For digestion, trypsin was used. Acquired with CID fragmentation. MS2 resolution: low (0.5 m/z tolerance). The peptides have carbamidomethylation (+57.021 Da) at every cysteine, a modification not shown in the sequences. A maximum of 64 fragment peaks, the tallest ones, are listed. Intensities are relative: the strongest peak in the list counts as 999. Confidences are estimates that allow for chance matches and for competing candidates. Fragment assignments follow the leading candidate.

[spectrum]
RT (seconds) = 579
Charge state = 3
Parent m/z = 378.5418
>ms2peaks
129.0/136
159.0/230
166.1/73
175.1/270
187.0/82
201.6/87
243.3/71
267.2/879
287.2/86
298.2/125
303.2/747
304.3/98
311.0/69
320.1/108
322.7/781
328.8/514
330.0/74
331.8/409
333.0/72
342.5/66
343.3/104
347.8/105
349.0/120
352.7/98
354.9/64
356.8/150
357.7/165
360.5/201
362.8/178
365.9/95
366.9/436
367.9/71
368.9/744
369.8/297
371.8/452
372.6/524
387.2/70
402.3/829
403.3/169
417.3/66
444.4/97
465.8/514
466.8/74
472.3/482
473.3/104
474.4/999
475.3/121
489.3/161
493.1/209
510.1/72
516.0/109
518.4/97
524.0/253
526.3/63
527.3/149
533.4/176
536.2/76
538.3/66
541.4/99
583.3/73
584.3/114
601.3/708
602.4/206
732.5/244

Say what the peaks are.
474.4,y(7)²⁺
267.2,y(4)²⁺
402.3,y(3)
303.2,y(2)
601.3,b(5)
372.6,p-H2O³⁺
472.3,b(4)
366.9,b(6)²⁺
331.8,y(5)²⁺
175.1,y(1)
524.0,y(8)²⁺
732.5,b(6)
159.0,a(2)
602.4,b(5)+i
533.4,y(4)
403.3,y(3)+i
357.7,b(6)-H2O²⁺
343.3,b(3)
473.3,b(4)+i
201.6,y(3)²⁺
187.0,b(2)
583.3,b(5)-H2O
387.2,y(6)-H2O²⁺

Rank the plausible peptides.
SVREEMVKR
Confidence: almost certain, 99%

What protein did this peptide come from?
Cytidylate kinase (cmk, P38493), residues 107 to 115.